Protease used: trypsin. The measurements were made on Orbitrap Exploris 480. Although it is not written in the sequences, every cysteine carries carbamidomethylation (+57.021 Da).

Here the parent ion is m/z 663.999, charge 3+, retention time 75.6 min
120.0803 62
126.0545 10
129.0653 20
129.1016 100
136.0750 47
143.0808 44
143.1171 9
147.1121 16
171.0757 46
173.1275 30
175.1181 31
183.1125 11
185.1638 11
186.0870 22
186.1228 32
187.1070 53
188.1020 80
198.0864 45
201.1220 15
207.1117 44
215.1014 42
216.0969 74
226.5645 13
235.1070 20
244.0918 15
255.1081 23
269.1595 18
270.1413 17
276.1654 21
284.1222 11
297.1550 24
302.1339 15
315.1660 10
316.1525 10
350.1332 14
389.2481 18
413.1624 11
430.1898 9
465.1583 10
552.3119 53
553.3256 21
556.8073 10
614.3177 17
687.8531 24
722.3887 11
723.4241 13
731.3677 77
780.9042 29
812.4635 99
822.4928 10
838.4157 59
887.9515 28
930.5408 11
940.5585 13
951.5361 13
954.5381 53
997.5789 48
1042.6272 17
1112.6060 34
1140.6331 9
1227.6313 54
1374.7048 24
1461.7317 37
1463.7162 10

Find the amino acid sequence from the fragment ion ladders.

The neutral mass is 1988.975 Da for the 3+ precursor at m/z 663.999.

y series, read from the C-terminus, starting from water plus a proton (19.018):
y1 175.1181: +156.1003 = R
y2 276.1654: +101.0473 = T
y3 389.2481: +113.0827 = L/I
y4 552.3119: +163.0638 = Y
y6 812.4635: +260.1516 = possibly F + L/I
y7 940.5585: +128.0950 = K
y8 997.5789: +57.0204 = G
y9 1112.6060: +115.0271 = D
y10 1227.6313: +115.0253 = D
y11 1374.7048: +147.0735 = F
y12 1461.7317: +87.0269 = S
Delta mass, final y ion to intact peptide (MH+): 528.25 = residues not identified by this step

b series, read from the N-terminus, starting from a proton (1.007):
b2 216.0969: +215.0896 = possibly N + T, or Q + S
b3 315.1660: +99.0691 = V
b4 430.1898: +115.0238 = D

Given the precursor mass, the b ion at 430.1898 and the y ion at 1461.7317 break bonds that are 99.07 apart: V

Result: [215.0896 Da]VDVSFDDGK[260.1516 Da]YLTR, incomplete where a mass is shown. Read L as L or I.

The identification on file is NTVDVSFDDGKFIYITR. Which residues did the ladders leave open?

Gap 215.0896 -> NT (215.091)
Gap 260.1516 -> FI (260.152)
The peptide's calculated mass is 1988.984 Da.

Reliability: 99%
Interpreted peaks:
mz,ion
120.0803,imm F
136.0750,imm Y
173.1275,internal TV-CO
175.1181,y1
183.1125,internal TV-H2O
186.1228,y3-H2O++
187.1070,internal VS
188.1020,a2
198.0864,b2-H2O
201.1220,internal TV
207.1117,internal SF-CO
215.1014,internal VD
216.0969,b2
235.1070,internal SF
276.1654,y2
284.1222,internal DVS-H2O
297.1550,b3-H2O
302.1339,internal DVS
315.1660,b3
350.1332,internal SFD
389.2481,y3
413.1624,b4-NH3
430.1898,b4
465.1583,internal SFDD
552.3119,y4
556.8073,y9++
614.3177,y10++
687.8531,y11++
731.3677,y12++
780.9042,y13++
812.4635,y6
838.4157,y14++
887.9515,y15++
940.5585,y7
997.5789,y8
1112.6060,y9
1227.6313,y10
1374.7048,y11
1461.7317,y12